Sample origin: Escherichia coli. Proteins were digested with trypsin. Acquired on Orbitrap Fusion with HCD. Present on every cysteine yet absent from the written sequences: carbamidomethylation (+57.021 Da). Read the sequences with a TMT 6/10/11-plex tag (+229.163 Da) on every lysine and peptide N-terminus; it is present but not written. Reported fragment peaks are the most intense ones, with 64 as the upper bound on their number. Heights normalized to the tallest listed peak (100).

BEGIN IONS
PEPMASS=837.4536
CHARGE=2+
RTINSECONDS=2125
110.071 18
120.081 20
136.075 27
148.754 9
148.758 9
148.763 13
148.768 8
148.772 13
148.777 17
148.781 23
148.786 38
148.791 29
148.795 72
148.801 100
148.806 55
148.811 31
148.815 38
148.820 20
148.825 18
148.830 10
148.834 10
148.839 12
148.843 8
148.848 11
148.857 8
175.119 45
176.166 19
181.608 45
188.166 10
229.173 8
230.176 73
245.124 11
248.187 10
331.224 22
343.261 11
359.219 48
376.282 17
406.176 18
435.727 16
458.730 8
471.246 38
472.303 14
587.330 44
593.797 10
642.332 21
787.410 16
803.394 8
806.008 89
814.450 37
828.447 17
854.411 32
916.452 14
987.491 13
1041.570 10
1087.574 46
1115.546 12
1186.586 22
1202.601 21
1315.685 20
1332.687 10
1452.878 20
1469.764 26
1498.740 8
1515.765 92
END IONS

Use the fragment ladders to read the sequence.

Precursor m/z = 837.4536, charge = 2+, neutral mass = 1672.893 Da.

y series, read from the C-terminus, starting from water plus a proton (19.018):
y1 175.119: +156.101 = R
y? 1087.574: +912.455 = a gap of unknown composition
y? 1202.601: +115.027 = D
y? 1315.685: +113.084 = L/I
Beyond the last y ion, up to the whole peptide (MH+): 358.21 = E with the terminal +229.16

b fragments, read from the N-terminus, starting with one proton (1.007):
b1 359.219: +358.212 = E with the terminal +229.16
b2 472.303: +113.084 = L/I
b3 587.330: +115.027 = D
b5 787.410: +200.080 = maybe A + E; order not shown
b6 916.452: +129.042 = possibly E
b7 987.491: +71.039 = A
b8 1115.546: +128.055 = Q
b9 1186.586: +71.040 = A

From b 1186.586, y 175.119 and the neutral mass: 313.20 = a gap of unknown composition

Result: ELD(200.080 Da)(129.042 Da)AQA(313.20 Da)R, incomplete where a mass is shown. Mass does not tell L from I, so L stands for either.

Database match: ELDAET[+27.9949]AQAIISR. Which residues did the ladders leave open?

Gap 200.080 -> AE (200.080)
Gap 129.042 -> T[+27.9949] (129.043)
Gap 313.20 -> IIS (313.200)
Peptide mass: 1672.883 Da (calculated).

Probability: 90%
Interpreted peaks:
175.12 y1
245.12 y2-17
331.22 a1
359.22 b1
472.30 b2
587.33 b3
787.41 b5
828.45 precursor-18(2+)
916.45 b6
987.49 b7
1087.57 y10
1115.55 b8
1186.59 b9
1202.60 y11
1315.69 y12